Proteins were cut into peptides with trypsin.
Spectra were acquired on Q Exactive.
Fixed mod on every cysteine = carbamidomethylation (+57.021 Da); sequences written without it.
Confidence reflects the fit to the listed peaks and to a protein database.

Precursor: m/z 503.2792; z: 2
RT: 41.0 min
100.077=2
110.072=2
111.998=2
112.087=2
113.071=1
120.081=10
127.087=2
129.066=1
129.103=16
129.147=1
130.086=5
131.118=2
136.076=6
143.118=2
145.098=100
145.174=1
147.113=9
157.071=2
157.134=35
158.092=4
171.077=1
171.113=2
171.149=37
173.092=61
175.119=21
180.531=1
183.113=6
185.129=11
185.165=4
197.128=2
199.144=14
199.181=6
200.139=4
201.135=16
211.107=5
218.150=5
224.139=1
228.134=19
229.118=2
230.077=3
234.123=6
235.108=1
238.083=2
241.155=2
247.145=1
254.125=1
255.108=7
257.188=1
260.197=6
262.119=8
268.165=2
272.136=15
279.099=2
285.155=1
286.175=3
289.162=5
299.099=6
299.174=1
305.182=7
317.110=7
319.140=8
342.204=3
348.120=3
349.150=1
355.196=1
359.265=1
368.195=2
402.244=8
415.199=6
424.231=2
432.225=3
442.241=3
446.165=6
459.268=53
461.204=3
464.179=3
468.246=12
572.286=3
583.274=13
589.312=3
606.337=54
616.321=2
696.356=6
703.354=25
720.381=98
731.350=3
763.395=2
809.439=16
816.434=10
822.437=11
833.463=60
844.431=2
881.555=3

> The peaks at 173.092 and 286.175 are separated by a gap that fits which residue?
Gap of 113.083 observed, consistent with residue mass 113.084 for leucine or isoleucine (L/I).

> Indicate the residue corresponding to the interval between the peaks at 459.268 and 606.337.
The difference is 147.069, which corresponds to phenylalanine (F), residue mass 147.068.

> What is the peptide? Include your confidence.
  TALNFGLNR [99%]

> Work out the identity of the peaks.
175.119 → y1
289.162 → y2
402.244 → y3
459.268 → y4
606.337 → y5
720.381 → y6
833.463 → y7
173.092 → b2
286.175 → b3
158.092 → y1-NH3
272.136 → y2-NH3
442.241 → y4-NH3
589.312 → y5-NH3
703.354 → y6-NH3
816.434 → y7-NH3
268.165 → b3-H2O
145.098 → a2
143.118 → int(GL-CO)
157.134 → int(AL-CO)
171.113 → int(GL)
185.129 → int(AL)
200.139 → int(LN-CO)
228.134 → int(LN)
234.123 → int(NF-CO)
262.119 → int(NF)
285.155 → int(GLN)
299.174 → int(ALN)
319.140 → int(NFG)
432.225 → int(LNFG)
112.087 → R-NH3 immonium
120.081 → F immonium

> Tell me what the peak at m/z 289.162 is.
m/z 289.162 represents y2, namely the last 2 residues (NR), charge 1+.

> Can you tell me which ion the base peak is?
m/z 145.098 is assigned as a2, that is, the first 2 residues (TA), charge 1+, minus CO.

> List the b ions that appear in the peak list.
b2 and b3.